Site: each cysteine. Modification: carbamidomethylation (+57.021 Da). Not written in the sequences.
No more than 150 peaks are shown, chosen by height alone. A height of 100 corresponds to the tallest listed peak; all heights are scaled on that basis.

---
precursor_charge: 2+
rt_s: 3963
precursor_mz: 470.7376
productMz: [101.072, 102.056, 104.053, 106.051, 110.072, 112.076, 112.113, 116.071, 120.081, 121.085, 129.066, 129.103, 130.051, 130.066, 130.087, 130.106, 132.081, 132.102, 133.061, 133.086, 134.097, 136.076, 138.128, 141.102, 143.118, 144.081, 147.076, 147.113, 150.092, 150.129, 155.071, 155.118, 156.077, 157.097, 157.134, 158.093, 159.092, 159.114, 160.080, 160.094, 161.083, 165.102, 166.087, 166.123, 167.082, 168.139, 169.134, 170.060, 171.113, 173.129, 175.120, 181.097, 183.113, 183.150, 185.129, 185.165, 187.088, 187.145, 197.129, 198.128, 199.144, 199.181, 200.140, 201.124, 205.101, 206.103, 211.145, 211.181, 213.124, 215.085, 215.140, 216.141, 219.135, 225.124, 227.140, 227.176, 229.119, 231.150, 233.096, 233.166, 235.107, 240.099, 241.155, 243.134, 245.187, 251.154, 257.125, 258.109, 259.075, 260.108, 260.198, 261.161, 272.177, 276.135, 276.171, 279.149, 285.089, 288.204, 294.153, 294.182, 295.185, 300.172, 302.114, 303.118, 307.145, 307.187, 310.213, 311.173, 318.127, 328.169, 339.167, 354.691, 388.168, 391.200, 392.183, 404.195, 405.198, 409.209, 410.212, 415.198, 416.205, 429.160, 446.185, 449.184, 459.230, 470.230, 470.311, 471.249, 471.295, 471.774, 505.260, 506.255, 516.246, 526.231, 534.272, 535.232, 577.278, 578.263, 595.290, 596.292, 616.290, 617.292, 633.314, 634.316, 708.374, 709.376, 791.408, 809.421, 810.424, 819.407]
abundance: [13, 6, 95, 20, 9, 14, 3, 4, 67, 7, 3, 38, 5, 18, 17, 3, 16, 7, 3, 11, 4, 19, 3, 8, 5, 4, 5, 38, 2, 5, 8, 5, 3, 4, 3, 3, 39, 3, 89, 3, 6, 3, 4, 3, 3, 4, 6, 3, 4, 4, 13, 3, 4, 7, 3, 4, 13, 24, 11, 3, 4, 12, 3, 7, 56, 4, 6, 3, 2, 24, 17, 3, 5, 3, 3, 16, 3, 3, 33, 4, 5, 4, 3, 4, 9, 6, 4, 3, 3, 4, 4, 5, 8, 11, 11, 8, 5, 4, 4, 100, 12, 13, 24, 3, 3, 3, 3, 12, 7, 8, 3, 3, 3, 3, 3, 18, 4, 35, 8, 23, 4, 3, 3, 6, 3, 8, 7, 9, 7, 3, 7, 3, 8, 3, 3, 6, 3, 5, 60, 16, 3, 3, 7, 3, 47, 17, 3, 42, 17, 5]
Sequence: MTIWDFK 99%
Modifications: none
Molecular formula: C45H65N9O11S
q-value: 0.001
Protein match: Actin-related protein 2/3 complex subunit 1A (ARPC1A, Q92747)
Measured neutral mass: 939.461 Da
Termini: one end was not made by the enzyme
Order not fixed by the main ion series: none
Interpreted peaks: 104.053 -> immonium M, 120.081 -> immonium F, 121.085 -> immonium F 13C, 129.103 -> y1-H2O, 130.087 -> y1-NH3, 147.113 -> y1, 159.092 -> immonium W, 160.094 -> immonium W 13C, 187.145 -> internal TI-CO, 197.129 -> internal TI-H2O, 205.101 -> a2, 206.103 -> a2 13C, 215.085 -> b2-H2O, 215.140 -> internal TI, 216.141 -> internal TI 13C, 233.096 -> b2, 272.177 -> internal IW-CO, 276.171 -> y2-H2O, 294.182 -> y2, 295.185 -> y2 13C, 300.172 -> internal IW, 302.114 -> internal WD, 303.118 -> internal WD 13C, 328.169 -> b3-H2O, 354.691 -> y5^2, 391.200 -> y3-H2O, 392.183 -> y3-NH3, 409.209 -> y3, 410.212 -> y3 13C, 415.198 -> internal IWD, 416.205 -> internal IWD 13C, 449.184 -> internal WDF, 516.246 -> internal TIWD, 577.278 -> y4-H2O, 578.263 -> y4-NH3, 595.290 -> y4, 596.292 -> y4 13C, 708.374 -> y5, 709.376 -> y5 13C, 791.408 -> y6-H2O, 809.421 -> y6, 810.424 -> y6 13C

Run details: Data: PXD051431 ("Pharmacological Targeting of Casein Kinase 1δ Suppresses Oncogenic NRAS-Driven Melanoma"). Organism of origin: Homo sapiens. Experimental condition: strain: SK-MEL-103; material: cells; treatment: bait: FLAG-S-NRAS Q61R; extract: tandem affinity purification (anti-FLAG then S-protein). Protease: trypsin. Spectra from Q Exactive, fragmentation method HCD.